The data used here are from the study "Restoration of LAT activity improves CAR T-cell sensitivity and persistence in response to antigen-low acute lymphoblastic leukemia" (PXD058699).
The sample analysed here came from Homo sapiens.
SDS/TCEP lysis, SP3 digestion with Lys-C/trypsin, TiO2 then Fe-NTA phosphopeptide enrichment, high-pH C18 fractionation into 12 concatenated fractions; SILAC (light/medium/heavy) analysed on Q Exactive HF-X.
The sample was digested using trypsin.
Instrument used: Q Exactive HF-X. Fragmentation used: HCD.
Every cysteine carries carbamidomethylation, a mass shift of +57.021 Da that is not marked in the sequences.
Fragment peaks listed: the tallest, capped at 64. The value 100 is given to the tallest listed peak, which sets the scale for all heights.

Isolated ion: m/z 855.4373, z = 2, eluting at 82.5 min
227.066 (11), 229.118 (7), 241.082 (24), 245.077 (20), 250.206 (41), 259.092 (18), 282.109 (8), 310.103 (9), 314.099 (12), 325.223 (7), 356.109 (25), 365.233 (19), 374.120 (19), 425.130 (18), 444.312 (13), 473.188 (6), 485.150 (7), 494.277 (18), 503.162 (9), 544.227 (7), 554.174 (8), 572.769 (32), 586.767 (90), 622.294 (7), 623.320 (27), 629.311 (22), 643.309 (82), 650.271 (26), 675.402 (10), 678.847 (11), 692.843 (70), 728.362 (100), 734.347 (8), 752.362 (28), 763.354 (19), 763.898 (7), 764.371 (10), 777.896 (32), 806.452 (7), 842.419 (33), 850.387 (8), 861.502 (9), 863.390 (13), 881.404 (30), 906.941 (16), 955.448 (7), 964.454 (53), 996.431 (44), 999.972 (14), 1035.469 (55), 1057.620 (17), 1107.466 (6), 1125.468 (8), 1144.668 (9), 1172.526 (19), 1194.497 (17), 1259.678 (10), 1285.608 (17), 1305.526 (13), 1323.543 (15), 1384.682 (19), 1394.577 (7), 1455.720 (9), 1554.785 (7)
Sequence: AVS(ph)LDSPVSVGSSPPVK(+4) (prob. 45%)
Peak annotations: y2 (250.206), y4 (444.312), y7 (675.402), precursor-98^2+ (806.452), y9 (861.502), b10 (1035.469), y11 (1057.620), y12 (1144.668), y13 (1259.678)